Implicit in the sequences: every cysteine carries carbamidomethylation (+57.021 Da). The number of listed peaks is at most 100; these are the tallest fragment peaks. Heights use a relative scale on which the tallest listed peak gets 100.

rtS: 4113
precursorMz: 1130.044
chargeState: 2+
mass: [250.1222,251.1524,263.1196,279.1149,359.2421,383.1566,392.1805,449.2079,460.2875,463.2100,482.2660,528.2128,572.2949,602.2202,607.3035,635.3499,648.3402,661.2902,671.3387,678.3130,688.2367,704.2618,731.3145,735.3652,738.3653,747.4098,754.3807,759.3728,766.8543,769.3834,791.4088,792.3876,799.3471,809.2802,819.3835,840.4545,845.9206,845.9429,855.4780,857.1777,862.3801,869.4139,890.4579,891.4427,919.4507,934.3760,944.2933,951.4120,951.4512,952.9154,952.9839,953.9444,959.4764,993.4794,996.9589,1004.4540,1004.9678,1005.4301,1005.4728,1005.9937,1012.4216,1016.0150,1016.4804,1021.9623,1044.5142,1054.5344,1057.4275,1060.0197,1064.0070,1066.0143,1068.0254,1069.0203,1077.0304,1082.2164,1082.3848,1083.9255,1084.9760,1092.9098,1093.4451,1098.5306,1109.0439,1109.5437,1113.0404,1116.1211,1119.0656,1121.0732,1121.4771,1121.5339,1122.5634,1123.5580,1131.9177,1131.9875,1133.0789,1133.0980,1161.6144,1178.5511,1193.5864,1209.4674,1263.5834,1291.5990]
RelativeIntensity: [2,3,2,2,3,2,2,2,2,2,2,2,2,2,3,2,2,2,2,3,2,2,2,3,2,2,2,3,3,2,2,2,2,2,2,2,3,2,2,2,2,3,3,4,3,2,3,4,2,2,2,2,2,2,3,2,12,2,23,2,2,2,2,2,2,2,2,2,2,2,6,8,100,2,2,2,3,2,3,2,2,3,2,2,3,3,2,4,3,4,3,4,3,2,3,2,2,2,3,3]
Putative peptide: IHPMAGQGVNMGFGDVECLVK 90%
Monoisotopic mass: 2258.0646 Da; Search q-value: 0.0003; Measured neutral mass: 2258.073 Da; Residues the ladder does not order: I1-H2, P3-G6, N10-M11, G12-F13, G14-D15, E17-K21
Annotation:
ion	m/z
y5	648.3402
y6	747.4098
y8	919.4507
y10	1123.5580
y19^2	1004.9678
b2	251.1524
b6	607.3035
b7	735.3652
b8	792.3876
b9	891.4427
b17-17^2	862.3801
precursor-17^2	1121.5339
y19^2 iso1	1005.4728

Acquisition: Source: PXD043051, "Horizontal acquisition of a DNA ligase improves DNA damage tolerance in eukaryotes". This one is from Adineta vaga. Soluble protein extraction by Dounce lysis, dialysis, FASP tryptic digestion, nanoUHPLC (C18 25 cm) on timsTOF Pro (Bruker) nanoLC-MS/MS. Experimental condition: material: whole animal soluble protein extract. Digest: trypsin. Spectrometer: timsTOF Pro.